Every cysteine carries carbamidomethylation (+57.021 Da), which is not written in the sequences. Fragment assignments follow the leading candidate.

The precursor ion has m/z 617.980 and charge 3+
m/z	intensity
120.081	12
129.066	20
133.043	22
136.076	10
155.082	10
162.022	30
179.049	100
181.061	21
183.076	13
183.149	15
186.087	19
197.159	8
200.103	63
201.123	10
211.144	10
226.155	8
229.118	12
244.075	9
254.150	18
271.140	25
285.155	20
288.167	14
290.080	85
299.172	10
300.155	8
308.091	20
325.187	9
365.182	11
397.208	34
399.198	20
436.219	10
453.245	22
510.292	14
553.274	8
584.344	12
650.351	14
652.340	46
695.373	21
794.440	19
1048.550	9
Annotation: 179.05 -> y1 +C, 308.09 -> y2 +E, 200.10 -> b2 +AQ, 271.14 -> b3 +A, 399.20 -> b4 +Q, 553.27 -> b6 +PG, 652.34 -> b7 +V, 1048.55 -> b11, 290.08 -> y2-H2O, 183.08 -> b2-NH3, 155.08 -> int(PG), 183.15 -> int(PL-CO), 186.09 -> int(GQ), 201.12 -> int(VE-CO), 211.14 -> int(PL), 229.12 -> int(VE), 254.15 -> int(PGV), 285.16 -> int(GQV), 299.17 -> int(LGQ), 300.16 -> int(LGE), 397.21 -> int(PLGE), 510.29 -> int(PLGEL), 133.04 -> C(cam) immonium
Top candidate: AQAQPGVPLGELGQVVEC (0.90)
Modifications: only the fixed ones
Formula: C79H130N22O27S
Monoisotopic mass: 1850.9196 Da
Matched intensity: 70%
Bonds covered: 8 of 17
Precursor neutral mass: 1850.918 Da
Stretches of unproven order: A1-Q2, P5-G6, P8-E11, L12-V16

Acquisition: Sample organism: Homo sapiens. Recorded for this sample: material: sputum. Proteins were subjected to digestion with trypsin. MS instrument: Q Exactive HF.